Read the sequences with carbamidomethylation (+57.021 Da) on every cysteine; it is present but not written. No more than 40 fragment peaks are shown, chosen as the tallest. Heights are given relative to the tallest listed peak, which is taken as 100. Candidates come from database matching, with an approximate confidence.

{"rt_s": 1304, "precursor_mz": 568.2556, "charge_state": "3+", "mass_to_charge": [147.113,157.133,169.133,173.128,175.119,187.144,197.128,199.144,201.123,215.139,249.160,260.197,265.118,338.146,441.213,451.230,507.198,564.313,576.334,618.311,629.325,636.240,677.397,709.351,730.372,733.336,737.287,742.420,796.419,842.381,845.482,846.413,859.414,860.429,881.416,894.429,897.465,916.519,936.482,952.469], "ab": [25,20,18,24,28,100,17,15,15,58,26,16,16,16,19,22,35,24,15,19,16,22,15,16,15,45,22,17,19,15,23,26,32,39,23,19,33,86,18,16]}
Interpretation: AEHIILECTECGDR - near certain, 99%
PTMs: only the fixed ones; Calculated mass: 1701.7451 Da; Precursor mass error: -0.0 ppm; Matched intensity: 18%; Bond coverage: 8 of 13; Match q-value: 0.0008
Peaks accounted for: 507.198 is y4 | 175.119 is y1 | 564.313 is b5 | 737.287 is y6 | 451.230 is b4 | 636.240 is y5 | 338.146 is b3 | 677.397 is b6

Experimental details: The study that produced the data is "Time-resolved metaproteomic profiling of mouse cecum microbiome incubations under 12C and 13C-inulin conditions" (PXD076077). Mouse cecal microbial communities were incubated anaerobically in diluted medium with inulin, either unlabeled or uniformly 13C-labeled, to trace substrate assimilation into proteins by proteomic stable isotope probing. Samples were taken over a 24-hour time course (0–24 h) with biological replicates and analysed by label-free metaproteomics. Protein digestion was performed with trypsin. The measurements used Orbitrap Fusion as the mass spectrometer and HCD for fragmentation.